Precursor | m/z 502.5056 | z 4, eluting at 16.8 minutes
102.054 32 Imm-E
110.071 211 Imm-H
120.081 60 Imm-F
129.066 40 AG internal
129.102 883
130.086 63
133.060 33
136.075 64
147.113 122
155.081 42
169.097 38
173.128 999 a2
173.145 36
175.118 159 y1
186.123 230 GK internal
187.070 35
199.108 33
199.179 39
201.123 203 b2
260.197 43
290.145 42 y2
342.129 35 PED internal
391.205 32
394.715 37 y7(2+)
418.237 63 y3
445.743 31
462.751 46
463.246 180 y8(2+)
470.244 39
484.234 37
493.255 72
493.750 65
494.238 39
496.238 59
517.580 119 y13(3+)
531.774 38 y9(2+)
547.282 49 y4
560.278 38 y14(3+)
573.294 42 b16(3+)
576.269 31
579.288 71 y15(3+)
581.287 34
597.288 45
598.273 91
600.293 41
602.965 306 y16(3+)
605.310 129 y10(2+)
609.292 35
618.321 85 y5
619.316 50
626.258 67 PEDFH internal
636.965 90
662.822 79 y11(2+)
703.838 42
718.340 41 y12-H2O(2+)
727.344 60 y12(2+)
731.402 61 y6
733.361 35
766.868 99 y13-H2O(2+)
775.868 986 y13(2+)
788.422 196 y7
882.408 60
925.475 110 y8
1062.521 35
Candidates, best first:
  SLAGKPEDFHHGIAEKDR	99%
Error: -1.8 ppm; Intensity explained: 67%; Bond coverage: 16 of 17; Residues the ladder does not order: S1-L2

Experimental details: The sample: run type: standard. Fragmentation by HCD. The peptides are synthetic standards.